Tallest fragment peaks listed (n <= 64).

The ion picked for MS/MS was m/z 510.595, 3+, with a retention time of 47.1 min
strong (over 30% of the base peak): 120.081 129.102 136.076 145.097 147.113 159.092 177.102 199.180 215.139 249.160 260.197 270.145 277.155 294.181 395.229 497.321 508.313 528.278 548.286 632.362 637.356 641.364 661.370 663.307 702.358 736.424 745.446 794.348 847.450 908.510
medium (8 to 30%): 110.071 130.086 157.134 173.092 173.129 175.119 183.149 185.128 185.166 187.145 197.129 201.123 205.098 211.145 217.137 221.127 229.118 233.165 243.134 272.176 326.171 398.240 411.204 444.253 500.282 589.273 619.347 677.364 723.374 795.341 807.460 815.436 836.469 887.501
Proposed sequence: KNTFDGMVEITFK
Probability: 0.99
Alternative assignments: none found
Molecular formula: C69H108N16O21S; Calculated mass: 1528.7596 Da; Cleavages seen: 7 of 12; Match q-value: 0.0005; Measured neutral mass: 1528.763 Da; Order not fixed by the main ion series: K1-G6
Assigned peaks: [(120.081, "imm(F)"), (129.102, "y1-H2O"), (130.086, "y1-NH3"), (147.113, "y1"), (277.155, "y2-NH3"), (294.181, "y2"), (395.229, "y3"), (508.313, "y4"), (619.347, "y5-H2O"), (637.356, "y5"), (663.307, "b6"), (736.424, "y6"), (794.348, "b7")]

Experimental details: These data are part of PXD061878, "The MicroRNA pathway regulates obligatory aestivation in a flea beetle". This one is from Psylliodes chrysocephalus. The sample: material: whole body, adult females (pool of 4). The digest was prepared with trypsin. Fragmentation was carried out by HCD, with Q Exactive as the instrument.